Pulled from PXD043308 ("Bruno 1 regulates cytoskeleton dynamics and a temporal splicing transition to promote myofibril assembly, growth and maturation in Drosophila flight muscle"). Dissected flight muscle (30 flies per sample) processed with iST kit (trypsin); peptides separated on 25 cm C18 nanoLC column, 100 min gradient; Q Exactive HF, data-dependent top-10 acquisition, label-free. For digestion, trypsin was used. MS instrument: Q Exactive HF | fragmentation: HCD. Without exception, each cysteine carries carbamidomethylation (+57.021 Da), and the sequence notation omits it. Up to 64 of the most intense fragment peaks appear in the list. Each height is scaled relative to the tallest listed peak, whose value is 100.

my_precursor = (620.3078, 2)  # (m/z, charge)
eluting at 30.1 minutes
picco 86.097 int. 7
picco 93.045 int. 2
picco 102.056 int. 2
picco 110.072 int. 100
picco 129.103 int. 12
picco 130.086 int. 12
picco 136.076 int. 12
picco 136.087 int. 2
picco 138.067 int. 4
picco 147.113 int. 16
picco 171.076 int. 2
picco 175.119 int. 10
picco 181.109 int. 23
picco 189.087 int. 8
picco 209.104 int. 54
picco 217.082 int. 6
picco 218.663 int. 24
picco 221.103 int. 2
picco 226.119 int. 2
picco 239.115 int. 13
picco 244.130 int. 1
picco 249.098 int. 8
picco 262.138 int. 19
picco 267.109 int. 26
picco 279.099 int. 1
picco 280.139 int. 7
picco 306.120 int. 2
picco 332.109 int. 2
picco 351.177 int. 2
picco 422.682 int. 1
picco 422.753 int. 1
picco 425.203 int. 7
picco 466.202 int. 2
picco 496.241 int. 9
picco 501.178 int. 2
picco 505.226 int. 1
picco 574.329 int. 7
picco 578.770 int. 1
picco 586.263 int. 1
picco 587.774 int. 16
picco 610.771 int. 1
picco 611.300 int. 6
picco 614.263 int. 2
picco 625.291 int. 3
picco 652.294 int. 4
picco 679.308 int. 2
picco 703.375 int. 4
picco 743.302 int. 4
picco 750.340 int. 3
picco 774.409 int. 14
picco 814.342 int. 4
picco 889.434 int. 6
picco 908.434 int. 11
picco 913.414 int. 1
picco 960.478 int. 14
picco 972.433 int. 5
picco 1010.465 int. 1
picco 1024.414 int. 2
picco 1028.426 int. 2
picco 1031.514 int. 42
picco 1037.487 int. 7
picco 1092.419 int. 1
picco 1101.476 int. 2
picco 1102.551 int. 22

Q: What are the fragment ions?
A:
175.119: y1
574.329: y5
703.375: y6
774.409: y7
889.434: y8
960.478: y9
1031.514: y10
1102.551: y11
209.104: b2
280.139: b3
351.177: b4
466.202: b5
181.109: a2
611.300: p-H2O²⁺
86.097: immonium L/I
102.056: immonium E
110.072: immonium H

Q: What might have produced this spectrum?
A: HAAADAEAQSLR - confident, 99%
Probable second peptide in the scan: HESM(ox)IEAYDK/2 at m/z 619.77, with y1 147.113, y2 262.138, b2 267.109, y3 425.203, y4 496.241, b4 501.178, b5 614.263, b6 743.302, b7 814.342, y8 972.433, y9 1101.476